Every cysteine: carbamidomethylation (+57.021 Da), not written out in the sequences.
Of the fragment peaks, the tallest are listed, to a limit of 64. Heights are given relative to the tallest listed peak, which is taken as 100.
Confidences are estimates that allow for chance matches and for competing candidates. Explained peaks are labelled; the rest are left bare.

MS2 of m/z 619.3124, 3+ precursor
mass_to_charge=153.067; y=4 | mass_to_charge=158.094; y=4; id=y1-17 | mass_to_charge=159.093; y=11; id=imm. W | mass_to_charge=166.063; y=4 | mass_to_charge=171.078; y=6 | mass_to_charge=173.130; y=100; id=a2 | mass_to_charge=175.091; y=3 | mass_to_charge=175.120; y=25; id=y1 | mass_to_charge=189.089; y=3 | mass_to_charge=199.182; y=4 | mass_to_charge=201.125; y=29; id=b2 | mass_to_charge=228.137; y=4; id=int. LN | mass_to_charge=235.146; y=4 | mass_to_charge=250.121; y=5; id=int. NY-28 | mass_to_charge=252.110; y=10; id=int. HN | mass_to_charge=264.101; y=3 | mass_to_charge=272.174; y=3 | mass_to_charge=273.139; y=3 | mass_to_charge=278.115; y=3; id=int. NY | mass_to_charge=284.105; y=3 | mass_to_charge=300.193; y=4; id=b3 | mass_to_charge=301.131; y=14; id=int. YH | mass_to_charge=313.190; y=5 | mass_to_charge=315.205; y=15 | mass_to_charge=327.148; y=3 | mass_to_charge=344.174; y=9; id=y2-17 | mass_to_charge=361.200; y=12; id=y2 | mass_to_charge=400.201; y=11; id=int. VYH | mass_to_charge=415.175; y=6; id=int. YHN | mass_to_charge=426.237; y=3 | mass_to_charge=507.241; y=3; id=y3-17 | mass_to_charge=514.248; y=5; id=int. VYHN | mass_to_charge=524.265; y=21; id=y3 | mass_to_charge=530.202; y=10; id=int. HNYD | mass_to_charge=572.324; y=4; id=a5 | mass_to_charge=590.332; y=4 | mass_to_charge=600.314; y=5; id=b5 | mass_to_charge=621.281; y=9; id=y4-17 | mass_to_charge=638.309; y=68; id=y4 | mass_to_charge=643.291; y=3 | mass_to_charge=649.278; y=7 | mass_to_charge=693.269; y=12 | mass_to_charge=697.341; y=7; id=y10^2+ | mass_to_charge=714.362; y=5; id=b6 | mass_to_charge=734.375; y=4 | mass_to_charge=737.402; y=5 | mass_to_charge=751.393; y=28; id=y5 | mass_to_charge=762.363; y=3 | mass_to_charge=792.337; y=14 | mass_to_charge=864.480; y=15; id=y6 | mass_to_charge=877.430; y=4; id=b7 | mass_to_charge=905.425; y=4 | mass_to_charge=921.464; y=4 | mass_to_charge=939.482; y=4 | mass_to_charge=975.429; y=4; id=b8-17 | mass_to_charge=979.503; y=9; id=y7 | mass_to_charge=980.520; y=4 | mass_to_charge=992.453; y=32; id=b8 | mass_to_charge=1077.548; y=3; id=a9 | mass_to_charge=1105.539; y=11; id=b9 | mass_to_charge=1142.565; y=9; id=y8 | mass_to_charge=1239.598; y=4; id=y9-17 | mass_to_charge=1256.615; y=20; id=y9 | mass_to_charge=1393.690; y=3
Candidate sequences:
1. SLVYHNYDLLNYWR, probability 99%
PTMs: none
Error: +5.4 ppm
Share of listed intensity explained: 80%
Measured neutral mass: 1854.915 Da

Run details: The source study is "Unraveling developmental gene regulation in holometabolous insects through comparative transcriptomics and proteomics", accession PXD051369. Organism: Bombyx mori. The protease used was trypsin. The peptide ions were fragmented by HCD; the mass spectrometer was Orbitrap Exploris 480.